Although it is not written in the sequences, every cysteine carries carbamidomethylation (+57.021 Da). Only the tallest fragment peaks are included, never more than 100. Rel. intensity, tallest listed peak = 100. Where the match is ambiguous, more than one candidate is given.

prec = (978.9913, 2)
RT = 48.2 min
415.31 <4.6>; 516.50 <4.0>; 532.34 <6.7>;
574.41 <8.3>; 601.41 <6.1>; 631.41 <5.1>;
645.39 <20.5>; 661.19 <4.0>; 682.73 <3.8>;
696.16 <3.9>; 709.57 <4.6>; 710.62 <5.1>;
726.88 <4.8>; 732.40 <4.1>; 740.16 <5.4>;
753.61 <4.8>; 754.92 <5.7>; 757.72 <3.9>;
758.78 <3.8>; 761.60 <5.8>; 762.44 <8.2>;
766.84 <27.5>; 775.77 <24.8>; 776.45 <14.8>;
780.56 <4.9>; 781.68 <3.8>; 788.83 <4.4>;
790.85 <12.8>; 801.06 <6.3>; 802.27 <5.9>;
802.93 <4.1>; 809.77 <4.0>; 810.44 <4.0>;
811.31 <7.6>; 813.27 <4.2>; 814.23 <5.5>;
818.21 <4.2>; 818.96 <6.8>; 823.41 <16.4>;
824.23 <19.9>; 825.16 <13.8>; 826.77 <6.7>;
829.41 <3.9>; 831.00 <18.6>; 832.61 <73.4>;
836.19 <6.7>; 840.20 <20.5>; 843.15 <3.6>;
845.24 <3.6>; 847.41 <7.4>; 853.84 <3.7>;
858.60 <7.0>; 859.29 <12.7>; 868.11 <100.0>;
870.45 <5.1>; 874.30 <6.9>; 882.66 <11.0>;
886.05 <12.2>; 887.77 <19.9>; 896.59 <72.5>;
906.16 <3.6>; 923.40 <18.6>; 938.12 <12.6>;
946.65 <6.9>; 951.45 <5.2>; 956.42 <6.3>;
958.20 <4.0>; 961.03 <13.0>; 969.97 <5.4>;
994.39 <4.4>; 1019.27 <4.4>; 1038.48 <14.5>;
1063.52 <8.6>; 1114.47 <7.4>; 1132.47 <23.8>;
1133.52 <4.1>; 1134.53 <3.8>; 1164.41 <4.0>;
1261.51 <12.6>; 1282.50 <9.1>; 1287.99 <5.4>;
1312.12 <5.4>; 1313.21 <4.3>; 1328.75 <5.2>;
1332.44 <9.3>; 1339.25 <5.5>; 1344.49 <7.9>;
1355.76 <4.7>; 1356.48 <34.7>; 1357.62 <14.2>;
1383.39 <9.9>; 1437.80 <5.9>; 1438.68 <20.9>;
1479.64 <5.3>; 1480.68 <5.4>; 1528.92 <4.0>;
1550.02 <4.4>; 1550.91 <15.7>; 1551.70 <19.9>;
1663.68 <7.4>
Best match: SVLEGDPHALIEAM[+15.9949]AIAGF, 0.99
Modifications: oxidation on M14 | Elemental formula: C87H137N21O28S | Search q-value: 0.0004 | Neutral mass: 1955.968 Da | Cleavage: one end was not made by the enzyme | Residues the ladder does not order: S1-V2, L3-D6, P7-L10
Peak labels: 696.16 (y7), 938.12 (y9), 1356.48 (y13), 886.05 (y17(2+)), 1019.27 (b10), 1132.47 (b11), 1261.51 (b12), 1332.44 (b13), 1479.64 (b14), 775.77 (b15(2+)), 1663.68 (b16), 832.61 (b16(2+)), 868.11 (b17(2+)), 896.59 (b18(2+)), 1114.47 (b11-H2O), 1133.52 (b11 isotope), 1357.62 (y13 isotope), 1480.68 (b14 isotope)

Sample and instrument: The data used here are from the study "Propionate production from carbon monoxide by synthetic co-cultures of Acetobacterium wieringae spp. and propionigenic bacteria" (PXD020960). The study covers Acetobacterium wieringae and Anaerotignum neopropionicum DSM 3847. Conditions of this sample: strain: Acetobacterium wieringae strain JM + Anaerotignum neopropionicum DSM 3847; material: cell pellet; treatment: carbon monoxide with 20 mM acetate; medium: basal medium with 1 mM formate, 0.1 g/L yeast extract, 20 mM acetate, CO/N2/CO2 (50:30:20) headspace; time: day 15; extract: SDS lysate, in-gel trypsin digest; fraction: gel slice 1. Proteins were subjected to digestion with trypsin. The measurements used LTQ Orbitrap as the mass spectrometer and CID for fragmentation. Fragment m/z values are accurate only to about 0.5.